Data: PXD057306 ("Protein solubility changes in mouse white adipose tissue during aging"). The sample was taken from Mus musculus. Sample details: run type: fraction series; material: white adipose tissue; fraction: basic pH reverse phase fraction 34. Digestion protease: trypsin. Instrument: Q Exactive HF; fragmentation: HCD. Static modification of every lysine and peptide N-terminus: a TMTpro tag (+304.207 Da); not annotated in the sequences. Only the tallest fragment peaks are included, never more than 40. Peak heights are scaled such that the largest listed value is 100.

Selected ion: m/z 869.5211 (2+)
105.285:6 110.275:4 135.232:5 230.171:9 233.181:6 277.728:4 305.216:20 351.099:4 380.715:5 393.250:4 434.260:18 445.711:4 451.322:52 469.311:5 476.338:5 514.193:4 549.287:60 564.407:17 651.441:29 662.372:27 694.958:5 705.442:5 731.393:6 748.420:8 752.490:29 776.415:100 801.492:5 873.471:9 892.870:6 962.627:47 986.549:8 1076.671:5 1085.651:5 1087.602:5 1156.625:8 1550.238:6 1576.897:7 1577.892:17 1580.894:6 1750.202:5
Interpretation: EDLNPLTSIK (high, 99%)
Modifications: only the fixed ones; Bond coverage: 9 of 9; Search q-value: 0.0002; From protein: Sodium channel protein type 7 subunit alpha (Scn7a, B1AYL1); Location: 1021-1030; Taxon: Mus musculus; Measured neutral mass: 1737.028 Da; Residues the ladder does not order: none
Annotated peaks: 451.322: y1 +K; 564.407: y2 +I; 651.441: y3 +S; 752.490: y4 +T; 962.627: y6 +PL; 1076.671: y7 +N; 434.260: b1 +E; 549.287: b2 +D; 662.372: b3 +L; 776.415: b4 +N; 873.471: b5 +P; 986.549: b6 +L; 1087.602: b7 +T; 1156.625: b8-H2O; 748.420: a4; 305.216: cleaved tag